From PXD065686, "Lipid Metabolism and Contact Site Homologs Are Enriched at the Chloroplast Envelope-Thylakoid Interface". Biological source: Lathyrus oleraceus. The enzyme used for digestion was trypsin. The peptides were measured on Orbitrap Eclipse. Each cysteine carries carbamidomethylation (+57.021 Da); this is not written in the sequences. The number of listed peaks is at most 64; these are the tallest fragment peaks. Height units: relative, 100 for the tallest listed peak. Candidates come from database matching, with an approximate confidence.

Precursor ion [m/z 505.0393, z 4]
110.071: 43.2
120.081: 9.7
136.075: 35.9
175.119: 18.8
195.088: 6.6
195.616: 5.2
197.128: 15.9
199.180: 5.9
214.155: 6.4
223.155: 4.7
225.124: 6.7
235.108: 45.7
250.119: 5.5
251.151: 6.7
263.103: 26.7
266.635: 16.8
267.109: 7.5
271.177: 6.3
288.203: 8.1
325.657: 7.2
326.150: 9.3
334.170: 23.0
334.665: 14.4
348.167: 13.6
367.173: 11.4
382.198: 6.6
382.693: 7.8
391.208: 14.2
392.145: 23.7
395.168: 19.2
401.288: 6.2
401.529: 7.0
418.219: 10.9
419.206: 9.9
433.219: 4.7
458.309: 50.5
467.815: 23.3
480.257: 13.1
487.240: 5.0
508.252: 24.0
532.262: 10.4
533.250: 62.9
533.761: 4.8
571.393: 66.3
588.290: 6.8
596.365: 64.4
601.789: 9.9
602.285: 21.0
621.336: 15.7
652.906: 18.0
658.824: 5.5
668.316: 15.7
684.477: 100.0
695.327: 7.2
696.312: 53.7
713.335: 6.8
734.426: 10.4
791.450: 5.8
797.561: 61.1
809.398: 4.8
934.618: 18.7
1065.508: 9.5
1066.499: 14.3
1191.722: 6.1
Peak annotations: y1 175.119; y2 288.203; y3 401.288; y4 458.309; y5 571.393; y6 684.477; y7 797.561; y8 934.618; y8^2 467.815; y11 1191.722; y11^2 596.365; y12^2 652.906; b6 713.335; b2-NH3 225.124; b4-H2O 418.219; b4-NH3 419.206; b5-H2O 532.262; b5-NH3 533.250; b5-H2O^2 266.635; b6-H2O 695.327; b6-NH3 696.312; b6-H2O^2 348.167; b7-NH3 809.398; b8-H2O^2 433.219; b10-H2O 1065.508; b10-NH3 1066.499; b11-H2O^2 601.789; b11-NH3^2 602.285; b12-NH3^2 658.824; a2 214.155; a3 271.177; int(GH) 195.088; int(HL-CO) 223.155; int(HL) 251.151; int(EH) 267.109; int(GAEH) 395.168; immonium H 110.071; immonium Y 136.075
Match: QLGHNYIGAEHLLLGLLR, 99%
Modified residues: none
Elemental formula: C92H149N27O24
Cleavages seen: 10 of 17
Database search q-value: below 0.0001
Order not fixed by the main ion series: Q1-Y6, G8-E10